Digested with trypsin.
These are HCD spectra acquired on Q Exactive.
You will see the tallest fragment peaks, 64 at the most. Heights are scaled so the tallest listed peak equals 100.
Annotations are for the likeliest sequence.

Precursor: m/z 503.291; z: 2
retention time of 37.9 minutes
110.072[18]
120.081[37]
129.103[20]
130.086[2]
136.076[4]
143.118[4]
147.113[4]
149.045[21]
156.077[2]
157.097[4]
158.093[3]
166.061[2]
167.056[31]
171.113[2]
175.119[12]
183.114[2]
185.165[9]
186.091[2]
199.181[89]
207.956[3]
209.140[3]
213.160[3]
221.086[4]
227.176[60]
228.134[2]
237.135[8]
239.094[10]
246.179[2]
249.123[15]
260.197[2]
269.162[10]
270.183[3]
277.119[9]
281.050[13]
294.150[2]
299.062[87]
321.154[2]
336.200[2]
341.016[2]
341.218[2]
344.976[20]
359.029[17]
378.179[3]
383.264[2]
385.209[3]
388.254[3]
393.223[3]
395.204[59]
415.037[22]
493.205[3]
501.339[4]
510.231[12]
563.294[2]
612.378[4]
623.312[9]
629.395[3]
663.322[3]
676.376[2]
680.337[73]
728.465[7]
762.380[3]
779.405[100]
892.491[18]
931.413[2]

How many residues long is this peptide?
Its length is 9 residues.

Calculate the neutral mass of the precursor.
1004.567 Da [(m/z − 1.00728) × 2].

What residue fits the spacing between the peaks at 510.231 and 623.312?
gap=113.081; residue=leucine or isoleucine (L/I); residue mass=113.084

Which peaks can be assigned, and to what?
779.41 y7, 199.18 a2, 680.34 y6, 227.18 b2, 395.20 y3, 129.10 internal-VG-CO, 892.49 y8, 175.12 y1, 510.23 y4, 185.17 internal-LV-CO, 623.31 y5, 157.10 internal-VG, 143.12 internal-GL-CO, 136.08 immonium Y, 378.18 y3-NH3, 270.18 internal-LVG, 158.09 y1-NH3, 493.21 y4-NH3, 762.38 y7-NH3, 385.21 internal-VGLD, 213.16 internal-LV, 171.11 internal-GL, 383.26 b4, 321.15 y2-NH3

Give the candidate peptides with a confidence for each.
ILVGLDGYR - confident

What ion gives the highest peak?
m/z 779.405 = y7; the last 7 residues (VGLDGYR), charge 1+.

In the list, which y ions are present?
y1, y3, y4, y5, y6, y7 and y8.